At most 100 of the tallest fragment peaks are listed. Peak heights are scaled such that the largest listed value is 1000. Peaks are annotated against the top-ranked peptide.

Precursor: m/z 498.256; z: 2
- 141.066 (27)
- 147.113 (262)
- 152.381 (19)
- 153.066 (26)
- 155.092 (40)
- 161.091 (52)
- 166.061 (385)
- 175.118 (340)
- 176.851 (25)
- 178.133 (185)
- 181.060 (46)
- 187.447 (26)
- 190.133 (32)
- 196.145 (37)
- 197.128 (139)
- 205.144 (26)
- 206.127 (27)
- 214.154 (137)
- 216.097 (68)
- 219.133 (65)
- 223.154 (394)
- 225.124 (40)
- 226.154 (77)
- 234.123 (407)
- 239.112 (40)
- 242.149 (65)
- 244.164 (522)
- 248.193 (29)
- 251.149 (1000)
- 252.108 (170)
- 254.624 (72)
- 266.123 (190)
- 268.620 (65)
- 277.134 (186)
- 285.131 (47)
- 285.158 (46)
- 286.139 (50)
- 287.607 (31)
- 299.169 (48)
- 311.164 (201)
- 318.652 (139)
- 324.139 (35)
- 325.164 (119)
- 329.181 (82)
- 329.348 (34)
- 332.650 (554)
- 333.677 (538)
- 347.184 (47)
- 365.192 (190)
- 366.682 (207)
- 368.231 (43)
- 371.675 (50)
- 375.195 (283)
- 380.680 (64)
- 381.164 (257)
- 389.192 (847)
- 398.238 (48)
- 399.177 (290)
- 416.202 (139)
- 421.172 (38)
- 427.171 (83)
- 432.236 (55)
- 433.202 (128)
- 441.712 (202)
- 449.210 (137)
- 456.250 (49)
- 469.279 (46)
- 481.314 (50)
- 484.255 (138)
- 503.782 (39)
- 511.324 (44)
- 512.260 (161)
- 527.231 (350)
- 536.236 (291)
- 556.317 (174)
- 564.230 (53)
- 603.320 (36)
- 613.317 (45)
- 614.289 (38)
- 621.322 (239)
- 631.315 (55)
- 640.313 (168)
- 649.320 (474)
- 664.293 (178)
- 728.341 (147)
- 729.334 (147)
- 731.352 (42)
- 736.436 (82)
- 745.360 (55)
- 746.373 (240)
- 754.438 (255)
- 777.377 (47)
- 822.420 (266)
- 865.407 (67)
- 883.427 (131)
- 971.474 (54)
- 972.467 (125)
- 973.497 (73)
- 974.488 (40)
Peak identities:
219.133,y2
484.255,y4
631.315,y5
745.360,y6
441.712,y7^2
251.149,b2
365.192,b3
512.260,b4
649.320,b5
325.164,b5^2
777.377,b6
389.192,b6^2
329.181,y3-H2O
614.289,y5-NH3
728.341,y6-NH3
433.202,y7-NH3^2
347.184,b3-H2O
380.680,b6-NH3^2
223.154,a2
621.322,a5
399.177,int HNF
527.231,int NFHQ
536.236,int HNFH
Potential peptides: {"LHNFHQLS": "very strong, 99%"}
Modified residues: none
Matched intensity: 37%
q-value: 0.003
Species: Rattus norvegicus
Precursor neutral mass: 994.497 Da
Peptide ends: one end was not made by the enzyme

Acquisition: The sample derives from Rattus norvegicus. The sample: material: beta cell line (insulinoma cells); extract: anti-FLAG co-immunoprecipitate, on-bead tryptic digest. Digestion enzyme: trypsin. Tandem mass spectra were obtained on Q Exactive by means of HCD fragmentation.